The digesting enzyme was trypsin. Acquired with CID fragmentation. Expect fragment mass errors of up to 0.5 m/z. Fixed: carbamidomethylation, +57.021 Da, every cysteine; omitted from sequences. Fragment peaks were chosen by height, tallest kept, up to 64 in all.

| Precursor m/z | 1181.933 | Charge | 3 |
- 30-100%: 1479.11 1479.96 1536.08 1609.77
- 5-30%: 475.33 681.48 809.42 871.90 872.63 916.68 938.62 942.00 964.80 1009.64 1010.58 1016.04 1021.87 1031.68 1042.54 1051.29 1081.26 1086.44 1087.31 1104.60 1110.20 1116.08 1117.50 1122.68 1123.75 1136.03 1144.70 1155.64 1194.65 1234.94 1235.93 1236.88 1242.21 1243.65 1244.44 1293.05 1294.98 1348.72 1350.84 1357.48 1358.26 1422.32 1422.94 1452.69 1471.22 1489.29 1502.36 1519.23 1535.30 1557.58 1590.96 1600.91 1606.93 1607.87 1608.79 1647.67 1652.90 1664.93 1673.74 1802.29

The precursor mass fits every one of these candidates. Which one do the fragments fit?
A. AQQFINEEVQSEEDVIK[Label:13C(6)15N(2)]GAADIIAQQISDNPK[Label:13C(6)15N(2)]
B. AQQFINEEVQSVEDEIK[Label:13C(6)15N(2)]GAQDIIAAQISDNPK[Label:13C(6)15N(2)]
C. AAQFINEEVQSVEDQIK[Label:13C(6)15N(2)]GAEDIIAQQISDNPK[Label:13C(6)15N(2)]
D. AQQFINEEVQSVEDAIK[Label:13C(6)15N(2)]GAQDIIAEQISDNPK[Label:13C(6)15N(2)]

Answer: D (AQQFINEEVQSVEDAIK[Label:13C(6)15N(2)]GAQDIIAEQISDNPK[Label:13C(6)15N(2)]). Matches (b and y ions) = 12 for A, 12 for B, 8 for C and 20 for D.

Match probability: 0.99
Peaks accounted for: 475.33: b4; 681.48: y6; 809.42: y7; 871.90: y16²⁺; 938.62: y8; 1009.64: y9; 1010.58: y9+i; 1021.87: y19²⁺; 1031.68: a9; 1042.54: b9-NH3; 1086.44: y20²⁺; 1104.60: y10-H2O; 1122.68: y10; 1123.75: y10+i; 1136.03: y21²⁺; 1293.05: y24²⁺; 1294.98: b24-H2O²⁺; 1350.84: y12; 1357.48: y25²⁺; 1479.11: y27²⁺ or y13; 1535.30: y28²⁺; 1606.93: y15